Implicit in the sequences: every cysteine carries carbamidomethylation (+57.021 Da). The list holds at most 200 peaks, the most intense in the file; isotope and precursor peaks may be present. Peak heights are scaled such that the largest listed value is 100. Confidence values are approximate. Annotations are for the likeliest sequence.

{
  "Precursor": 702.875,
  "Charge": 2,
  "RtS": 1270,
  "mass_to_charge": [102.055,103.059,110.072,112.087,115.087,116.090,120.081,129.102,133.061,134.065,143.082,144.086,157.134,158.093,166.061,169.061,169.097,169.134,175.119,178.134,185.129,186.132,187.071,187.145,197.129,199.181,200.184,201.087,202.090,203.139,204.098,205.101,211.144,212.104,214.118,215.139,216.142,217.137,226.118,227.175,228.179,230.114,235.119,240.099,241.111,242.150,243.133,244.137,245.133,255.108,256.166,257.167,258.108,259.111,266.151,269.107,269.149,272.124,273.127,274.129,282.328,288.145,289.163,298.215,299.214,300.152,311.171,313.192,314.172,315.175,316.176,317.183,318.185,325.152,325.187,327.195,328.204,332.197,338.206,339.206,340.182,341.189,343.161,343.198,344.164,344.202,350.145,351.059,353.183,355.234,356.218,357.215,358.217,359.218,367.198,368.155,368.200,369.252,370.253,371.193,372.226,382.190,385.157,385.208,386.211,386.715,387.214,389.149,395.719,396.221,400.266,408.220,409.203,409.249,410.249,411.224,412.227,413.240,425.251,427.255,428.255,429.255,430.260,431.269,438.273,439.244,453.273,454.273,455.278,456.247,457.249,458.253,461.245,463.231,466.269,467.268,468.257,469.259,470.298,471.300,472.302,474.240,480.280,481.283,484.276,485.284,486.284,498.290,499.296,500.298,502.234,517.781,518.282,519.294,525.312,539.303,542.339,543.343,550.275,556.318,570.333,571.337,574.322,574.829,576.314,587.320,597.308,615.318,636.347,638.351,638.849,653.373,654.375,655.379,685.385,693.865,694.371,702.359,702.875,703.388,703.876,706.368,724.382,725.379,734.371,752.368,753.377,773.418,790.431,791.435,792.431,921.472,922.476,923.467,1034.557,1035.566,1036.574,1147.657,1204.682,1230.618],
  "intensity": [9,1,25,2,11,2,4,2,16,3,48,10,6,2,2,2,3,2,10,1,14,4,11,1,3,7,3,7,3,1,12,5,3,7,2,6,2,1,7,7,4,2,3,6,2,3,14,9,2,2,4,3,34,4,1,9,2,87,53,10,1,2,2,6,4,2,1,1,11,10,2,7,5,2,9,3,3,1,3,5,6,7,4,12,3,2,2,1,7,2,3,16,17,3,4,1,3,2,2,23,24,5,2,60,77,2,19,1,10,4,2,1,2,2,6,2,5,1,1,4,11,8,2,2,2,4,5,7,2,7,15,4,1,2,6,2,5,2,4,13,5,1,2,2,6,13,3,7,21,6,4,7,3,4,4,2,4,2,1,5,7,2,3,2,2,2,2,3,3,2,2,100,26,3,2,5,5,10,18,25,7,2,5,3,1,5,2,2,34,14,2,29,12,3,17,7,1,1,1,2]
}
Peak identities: y1 +R at 175.119; y2 +N at 289.163; y4 +PV at 485.284; y5 +A at 556.318; y6 +P at 653.373; y7 +H at 790.431; y7²⁺ at 395.719; y8 +M at 921.472; y8²⁺ at 461.245; y9 +I at 1034.557; y9²⁺ at 517.781; y10²⁺ +I at 574.322; y12²⁺ +GA at 638.351; b2 +EG at 187.071; b3 +A at 258.108; b4 +I at 371.193; b5 +I at 484.276; b6 +M at 615.318; b7 +H at 752.368; y1-NH3 at 158.093; y4-NH3 at 468.257; y6-NH3 at 636.347; b2-H2O at 169.061; b3-H2O at 240.099; b4-H2O at 353.183; b5-H2O at 466.269; b6-H2O at 597.308; b7-H2O at 734.371; a1 at 102.055; a3 at 230.114; a4 at 343.198; a6 at 587.320; a7 at 724.382; p-H2O²⁺ at 693.865; p²⁺ at 702.875; internal GAI at 242.150; internal PAP at 266.151; internal AII at 298.215; internal PVN at 311.171; internal GAII at 355.234; internal IIM at 358.217; internal IMH at 382.190; internal AIIM at 429.255; Imm-H at 110.072; Imm-R-NH3 at 112.087; a1+i at 103.059; b3+i at 259.111; a4+i at 344.202; internal IIM+i at 359.218; y7²⁺+i at 396.221; internal AIIM+i at 430.260; b5-H2O+i at 467.268; y4-NH3+i at 469.259; y4+i at 486.284; y9²⁺+i at 518.282; y10²⁺+i at 574.829; y12²⁺+i at 638.849; y6+i at 654.375; y6+2i at 655.379; p-H2O²⁺+i at 694.371; a7+i at 725.379; b7+i at 753.377; y7+i at 791.435; y7+2i at 792.431; y8+i at 922.476; y9+i at 1035.566; y9+2i at 1036.574
Potential peptides:
- EGAIIMHPAPVNR | 0.99
Modified residues: none; Chemical formula: C61H101N19O17S; Residues whose order the peaks leave open: P10-V11

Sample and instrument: The digestion used trypsin. Instrument used: Q Exactive HF. Fragmentation used: HCD.